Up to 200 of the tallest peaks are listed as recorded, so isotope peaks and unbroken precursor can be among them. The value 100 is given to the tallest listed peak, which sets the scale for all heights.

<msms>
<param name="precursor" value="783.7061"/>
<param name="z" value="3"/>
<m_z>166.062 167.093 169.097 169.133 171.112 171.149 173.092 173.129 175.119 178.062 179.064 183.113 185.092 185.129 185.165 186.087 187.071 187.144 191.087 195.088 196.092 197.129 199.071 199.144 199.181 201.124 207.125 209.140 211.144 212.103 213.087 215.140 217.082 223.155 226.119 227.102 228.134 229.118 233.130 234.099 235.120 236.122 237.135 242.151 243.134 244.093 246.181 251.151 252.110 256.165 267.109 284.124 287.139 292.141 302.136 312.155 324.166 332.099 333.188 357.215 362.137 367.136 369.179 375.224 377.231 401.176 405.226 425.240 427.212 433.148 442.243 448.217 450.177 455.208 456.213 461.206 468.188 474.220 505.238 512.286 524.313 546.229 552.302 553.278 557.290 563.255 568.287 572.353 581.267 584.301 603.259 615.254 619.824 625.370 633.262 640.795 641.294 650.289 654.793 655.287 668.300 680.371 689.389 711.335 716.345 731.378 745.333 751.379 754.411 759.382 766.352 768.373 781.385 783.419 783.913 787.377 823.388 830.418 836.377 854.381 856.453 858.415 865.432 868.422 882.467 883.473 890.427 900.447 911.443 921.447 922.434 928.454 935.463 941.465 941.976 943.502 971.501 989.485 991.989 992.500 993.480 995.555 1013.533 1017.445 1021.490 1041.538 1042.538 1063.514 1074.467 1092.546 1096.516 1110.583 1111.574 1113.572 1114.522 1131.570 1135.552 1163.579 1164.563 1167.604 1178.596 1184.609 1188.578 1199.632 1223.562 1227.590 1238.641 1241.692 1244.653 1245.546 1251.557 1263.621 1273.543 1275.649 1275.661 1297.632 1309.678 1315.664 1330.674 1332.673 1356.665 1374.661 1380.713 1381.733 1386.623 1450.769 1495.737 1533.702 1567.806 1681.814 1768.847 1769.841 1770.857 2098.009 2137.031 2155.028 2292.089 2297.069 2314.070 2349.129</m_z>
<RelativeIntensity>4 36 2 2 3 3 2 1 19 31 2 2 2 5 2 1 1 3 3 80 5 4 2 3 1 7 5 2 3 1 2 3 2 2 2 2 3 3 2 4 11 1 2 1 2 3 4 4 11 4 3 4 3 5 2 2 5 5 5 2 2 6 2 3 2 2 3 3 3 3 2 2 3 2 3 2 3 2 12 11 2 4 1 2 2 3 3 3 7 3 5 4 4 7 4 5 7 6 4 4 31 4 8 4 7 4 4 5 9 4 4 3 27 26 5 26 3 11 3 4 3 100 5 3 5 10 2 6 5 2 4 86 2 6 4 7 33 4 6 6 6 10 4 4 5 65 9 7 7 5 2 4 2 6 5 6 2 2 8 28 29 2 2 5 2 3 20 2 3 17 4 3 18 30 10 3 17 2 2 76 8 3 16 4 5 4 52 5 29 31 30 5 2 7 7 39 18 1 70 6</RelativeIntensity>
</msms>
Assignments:
175.119  y1
505.238  y4
781.385  y6
928.454  y7
1041.538  y8
1178.596  y9
1275.649  y10
1332.673  y11
1495.737  y12
1768.847  y14
941.465  y15²⁺
991.989  y16²⁺
2098.009  y17
2155.028  y18
2292.089  y19
195.088  b2
252.110  b3
367.136  b4
468.188  b5
581.267  b6
668.300  b7
854.381  b8
1017.445  b9
1074.467  b10
654.793  b12²⁺
711.335  b13²⁺
1681.814  b15
287.139  y2-NH3
401.176  y3-NH3
456.213  y7-NH3²⁺
2137.031  y18-H2O
234.099  b3-H2O
450.177  b5-H2O
563.255  b6-H2O
650.289  b7-H2O
836.377  b8-H2O
167.093  a2
553.278  a6
173.129  internal-LS-CO
183.113  internal-LS-H2O
187.144  internal-TL-CO
197.129  internal-TL-H2O
199.071  internal-DT-H2O
201.124  internal-LS
207.125  internal-PH-CO
215.140  internal-TL
217.082  internal-DT
223.155  internal-HL-CO
235.120  internal-PH
244.093  internal-NE
251.151  internal-HL
292.141  internal-GPH
405.226  internal-GPHL
455.208  internal-YGPH
196.092  b2 13C
236.122  internal-PH 13C
992.500  y16²⁺ 13C
1042.538  y8 13C
1769.841  y14 13C
1770.857  y14 13C2
Top hit: GHGDTLSWYGPHLFLYSNER
Probability correct: 0.99
Modified residues: none
Calculated mass: 2348.0974 Da
Precursor mass error: -0.4 ppm
From protein: Secreted protein (SRIMR7_38475, A0ABY3ZCP7)
Species: Streptomyces rimosus
Measured neutral mass: 2348.096 Da

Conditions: The biological source of the sample is Streptomyces rimosus subsp. rimosus. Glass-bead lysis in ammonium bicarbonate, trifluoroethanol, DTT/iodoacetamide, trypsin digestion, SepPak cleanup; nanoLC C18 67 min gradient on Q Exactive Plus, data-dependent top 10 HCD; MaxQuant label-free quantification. The sample: material: cells. The protease used was trypsin. Peaks come from MaxQuant's processed lists, in which most multiply charged fragments are given as 1+.